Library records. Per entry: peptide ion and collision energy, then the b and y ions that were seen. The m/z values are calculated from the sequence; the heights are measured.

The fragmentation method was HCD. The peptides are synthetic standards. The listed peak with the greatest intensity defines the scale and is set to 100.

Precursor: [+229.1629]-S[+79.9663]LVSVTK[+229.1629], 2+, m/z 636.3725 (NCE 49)
376.276 [86] y1
397.169 [33] b1
477.323 [100] y2
576.392 [24] y3
609.321 [5] b3
663.424 [58] y4
762.492 [11] y5
875.576 [7] y6

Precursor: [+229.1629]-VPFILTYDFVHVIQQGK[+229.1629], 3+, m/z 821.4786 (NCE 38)
329.239 [61] b1
376.276 [11] y1
426.291 [1] b2
433.297 [40] y2
451.287 [6] y6(2+)
519.817 [20] y7(2+)
561.356 [38] y3
569.351 [1] y8(2+)
573.360 [12] b3
642.885 [2] y9(2+)
686.444 [35] b4
689.414 [55] y4
781.434 [35] b11(2+)
781.930 [22] y11(2+)
799.528 [33] b5
802.498 [100] y5
830.969 [12] b12(2+)
832.454 [3] y12(2+)
887.511 [4] b13(2+)
888.996 [3] y13(2+)
900.576 [17] b6
901.567 [48] y6
945.538 [1] y14(2+)
951.540 [3] b14(2+)
1019.072 [1] y15(2+)
1038.626 [31] y7
1063.639 [4] b7
1067.599 [11] y16(2+)
1137.694 [6] y8
1178.666 [37] b8
1284.763 [3] y9
1325.734 [27] b9
1399.790 [4] y10
1424.803 [37] b10
1562.853 [3] y11

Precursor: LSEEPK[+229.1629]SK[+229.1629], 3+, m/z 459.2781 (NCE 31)
201.123 [7] b2
330.166 [2] b3
376.276 [4] y1
410.786 [4] y3(2+)
459.313 [100] y4(2+)
463.308 [5] y2
523.834 [20] y5(2+)
588.355 [35] y6(2+)
631.871 [47] y7(2+)